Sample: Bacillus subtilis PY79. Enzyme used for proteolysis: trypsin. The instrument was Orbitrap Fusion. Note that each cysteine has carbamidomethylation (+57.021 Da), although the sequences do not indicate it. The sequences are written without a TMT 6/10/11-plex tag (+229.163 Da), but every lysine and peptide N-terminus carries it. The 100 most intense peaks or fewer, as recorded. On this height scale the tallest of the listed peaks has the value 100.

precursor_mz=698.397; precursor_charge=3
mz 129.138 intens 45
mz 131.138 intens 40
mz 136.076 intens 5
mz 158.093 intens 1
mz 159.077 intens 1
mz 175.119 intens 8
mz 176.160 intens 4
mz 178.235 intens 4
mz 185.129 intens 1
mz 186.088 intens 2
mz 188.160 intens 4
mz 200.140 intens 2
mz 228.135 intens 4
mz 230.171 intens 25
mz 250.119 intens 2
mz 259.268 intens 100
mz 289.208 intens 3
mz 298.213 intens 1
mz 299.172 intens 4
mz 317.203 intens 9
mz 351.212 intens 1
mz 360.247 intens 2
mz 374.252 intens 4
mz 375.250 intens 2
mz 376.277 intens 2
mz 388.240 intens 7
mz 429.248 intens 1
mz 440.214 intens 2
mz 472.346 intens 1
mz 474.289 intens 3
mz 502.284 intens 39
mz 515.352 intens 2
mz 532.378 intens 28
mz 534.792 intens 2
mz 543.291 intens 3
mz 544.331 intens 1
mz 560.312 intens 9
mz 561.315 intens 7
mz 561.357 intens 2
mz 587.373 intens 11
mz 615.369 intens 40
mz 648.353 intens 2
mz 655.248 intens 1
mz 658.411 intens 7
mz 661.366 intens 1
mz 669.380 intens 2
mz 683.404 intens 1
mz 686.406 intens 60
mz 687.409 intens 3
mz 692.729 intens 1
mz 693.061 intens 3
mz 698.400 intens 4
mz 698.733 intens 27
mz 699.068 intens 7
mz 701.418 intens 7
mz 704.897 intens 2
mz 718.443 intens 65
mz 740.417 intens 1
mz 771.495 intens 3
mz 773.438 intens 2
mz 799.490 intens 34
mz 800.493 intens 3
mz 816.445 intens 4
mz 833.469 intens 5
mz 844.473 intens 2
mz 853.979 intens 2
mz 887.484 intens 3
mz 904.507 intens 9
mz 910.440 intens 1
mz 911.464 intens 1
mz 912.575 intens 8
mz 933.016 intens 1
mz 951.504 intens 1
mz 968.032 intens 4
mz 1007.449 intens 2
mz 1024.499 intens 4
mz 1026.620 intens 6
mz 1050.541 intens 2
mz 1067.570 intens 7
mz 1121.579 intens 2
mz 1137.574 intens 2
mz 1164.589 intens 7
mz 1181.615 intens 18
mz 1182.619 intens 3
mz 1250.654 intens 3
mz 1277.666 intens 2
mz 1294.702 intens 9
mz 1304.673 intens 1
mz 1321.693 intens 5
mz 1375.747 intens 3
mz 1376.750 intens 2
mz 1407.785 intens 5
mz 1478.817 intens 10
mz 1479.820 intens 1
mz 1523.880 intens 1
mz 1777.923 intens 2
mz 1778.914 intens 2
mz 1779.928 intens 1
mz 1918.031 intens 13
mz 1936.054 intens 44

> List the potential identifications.
SANIALINYADGEKR [0.99]

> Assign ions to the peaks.
| m/z | ion |
|---|---|
| 129.14 | reporter |
| 131.14 | reporter |
| 136.08 | immonium Y |
| 158.09 | y1-NH3 |
| 175.12 | y1 |
| 185.13 | int IA |
| 186.09 | int AN |
| 200.14 | int NI-CO |
| 228.14 | int NI |
| 230.17 | cleaved tag |
| 289.21 | a1 |
| 298.21 | int IAL |
| 299.17 | int ANI |
| 317.20 | b1 |
| 351.21 | y4-NH3^2+ |
| 360.25 | a2 |
| 388.24 | b2 |
| 474.29 | a3 |
| 502.28 | b3 |
| 515.35 | y2-NH3 |
| 532.38 | y2 |
| 544.33 | int GEK |
| 587.37 | a4 |
| 615.37 | b4 |
| 658.41 | a5 |
| 669.38 | b5-NH3 |
| 686.41 | b5 |
| 687.41 | b5 isotope |
| 692.73 | precursor-NH3^3+ |
| 693.06 | precursor-NH3^3+ isotope |
| 698.40 | precursor^3+ |
| 701.42 | y4-NH3 |
| 718.44 | y4 |
| 771.50 | a6 |
| 799.49 | b6 |
| 800.49 | b6 isotope |
| 816.45 | y5-NH3 |
| 833.47 | y5 |
| 844.47 | y13-H2O^2+ |
| 887.48 | y6-NH3 |
| 904.51 | y6 |
| 912.58 | b7 |
| 1026.62 | b8 |
| 1050.54 | y7-NH3 |
| 1067.57 | y7 |
| 1164.59 | y8-NH3 |
| 1181.62 | y8 |
| 1182.62 | y8 isotope |
| 1277.67 | y9-NH3 |
| 1294.70 | y9 |
| 1375.75 | b11 |
| 1376.75 | b11 isotope |
| 1407.79 | y10 |
| 1478.82 | y11 |
| 1479.82 | y11 isotope |

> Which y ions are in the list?
y1, y2, y4, y5, y6, y7, y8, y9, y10 and y11.

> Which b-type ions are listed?
b1, b2, b3, b4, b5, b6, b7, b8 and b11.

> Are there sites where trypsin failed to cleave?
Cleavage was missed after K14, for a total of 1.